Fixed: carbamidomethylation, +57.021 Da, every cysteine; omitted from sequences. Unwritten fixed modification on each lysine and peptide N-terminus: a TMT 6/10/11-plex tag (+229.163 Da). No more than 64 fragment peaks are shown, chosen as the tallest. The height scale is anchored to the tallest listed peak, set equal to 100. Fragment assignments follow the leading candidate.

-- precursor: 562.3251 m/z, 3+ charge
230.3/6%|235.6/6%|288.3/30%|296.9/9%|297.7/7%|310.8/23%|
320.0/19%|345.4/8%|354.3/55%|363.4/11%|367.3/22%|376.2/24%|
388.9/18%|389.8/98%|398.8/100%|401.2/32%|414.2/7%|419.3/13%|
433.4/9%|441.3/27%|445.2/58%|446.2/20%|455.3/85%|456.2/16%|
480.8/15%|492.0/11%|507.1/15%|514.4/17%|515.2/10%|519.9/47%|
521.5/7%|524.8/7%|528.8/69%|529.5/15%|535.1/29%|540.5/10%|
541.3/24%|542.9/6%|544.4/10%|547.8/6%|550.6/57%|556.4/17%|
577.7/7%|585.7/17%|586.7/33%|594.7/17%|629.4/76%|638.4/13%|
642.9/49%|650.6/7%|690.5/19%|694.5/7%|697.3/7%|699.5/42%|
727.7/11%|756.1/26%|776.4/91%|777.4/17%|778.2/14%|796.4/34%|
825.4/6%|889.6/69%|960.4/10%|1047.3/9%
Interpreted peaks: 288.3: y2 | 363.4: b5++ | 367.3: b1 | 388.9: y6++ | 389.8: b6-H2O++ | 398.8: b6++ | 401.2: y3 | 445.2: y7++ | 455.3: b7++ | 480.8: y8++ | 514.4: y4 | 519.9: b8-H2O++ | 528.8: b8++ | 556.4: precursor-H2O+++ | 586.7: b9++ | 629.4: y5 | 638.4: b4 | 642.9: b10++ | 690.5: b11-H2O++ | 699.5: b11++ | 756.1: b12++ | 776.4: y6 | 777.4: y6 13C | 796.4: b6 | 889.6: y7 | 960.4: y8
Candidate: HIGTSAIM[Oxidation]DLLLR
Probability: 0.65
Other candidates: HIGTSALM[Oxidation]DLLLR [0.35]

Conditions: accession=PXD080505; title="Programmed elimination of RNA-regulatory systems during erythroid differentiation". Species listed for the study: Homo sapiens and Mus musculus. The proteins had been digested by trypsin. Fragmentation method: CID. Fragment m/z values are accurate only to about 0.5.